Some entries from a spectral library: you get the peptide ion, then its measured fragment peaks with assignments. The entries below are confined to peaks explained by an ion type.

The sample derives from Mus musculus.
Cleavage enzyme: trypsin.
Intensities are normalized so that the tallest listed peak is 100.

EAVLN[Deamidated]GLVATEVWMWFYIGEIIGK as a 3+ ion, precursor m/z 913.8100
102.06	4	a1
104.05	8	M immonium
120.08	17	F immonium
129.10	12	y1-18
136.08	10	Y immonium
147.11	6	y1
159.09	100	W immonium
201.09	20	b2
204.13	29	y2
290.13	6	internal WM-28
300.15	32	b3
306.16	4	internal WF-28
317.22	15	y3
318.13	7	internal WM
334.15	7	internal WF
385.21	5	internal VLN[Deamidated]G
413.24	9	b4
430.30	11	y4
463.22	4	internal YIGE
497.21	3	internal WFY
559.34	5	y5
567.28	5	b6-18
585.29	7	b6
616.37	27	y6
680.36	5	b7-18
698.37	4	b7
729.45	17	y7
797.43	8	b8
892.52	24	y8
1039.59	22	y9
1080.55	5	b11-18
1098.56	8	b11
1179.65	4	b12-18
1197.65	12	b12
1225.67	18	y10
1356.69	7	y11
1542.77	5	y12
Certainty: 95%